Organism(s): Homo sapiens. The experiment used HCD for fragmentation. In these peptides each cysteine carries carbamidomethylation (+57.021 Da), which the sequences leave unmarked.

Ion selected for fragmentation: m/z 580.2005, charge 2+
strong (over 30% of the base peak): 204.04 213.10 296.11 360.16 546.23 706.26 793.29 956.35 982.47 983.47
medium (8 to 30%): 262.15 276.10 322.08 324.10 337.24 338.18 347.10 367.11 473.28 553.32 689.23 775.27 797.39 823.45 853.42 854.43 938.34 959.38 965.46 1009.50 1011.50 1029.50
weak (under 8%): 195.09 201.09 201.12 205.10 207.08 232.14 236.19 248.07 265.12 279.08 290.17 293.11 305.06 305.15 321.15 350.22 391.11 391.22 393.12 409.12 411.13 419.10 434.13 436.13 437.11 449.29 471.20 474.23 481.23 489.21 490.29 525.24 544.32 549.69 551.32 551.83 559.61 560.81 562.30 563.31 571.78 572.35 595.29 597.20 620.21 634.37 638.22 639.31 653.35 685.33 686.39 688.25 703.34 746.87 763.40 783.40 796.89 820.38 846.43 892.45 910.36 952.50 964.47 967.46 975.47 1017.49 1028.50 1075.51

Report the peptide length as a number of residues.
Peptide length = 9 residues.

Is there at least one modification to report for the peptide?
Yes, it bears carbamylation on the N-terminus.

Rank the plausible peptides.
{"[+43.0058]-CYSCGEFGH": "confident"}

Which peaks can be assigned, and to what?
195.09 [y2-H2O], 204.04 [b1], 205.10 [internal FG], 213.10 [y2], 248.07 [internal SC], 347.10 [internal CGE], 360.16 [y3], 367.11 [b2], 434.13 [internal SCGE], 436.13 [b3-H2O], 471.20 [y4-H2O], 489.21 [y4], 546.23 [y5], 688.25 [y6-H2O], 706.26 [y6], 775.27 [y7-H2O], 793.29 [y7], 938.34 [y8-H2O], 956.35 [y8]

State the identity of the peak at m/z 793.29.
You are looking at y7 at m/z 793.29, which corresponds to the last 7 residues (SCGEFGH), charge 1+.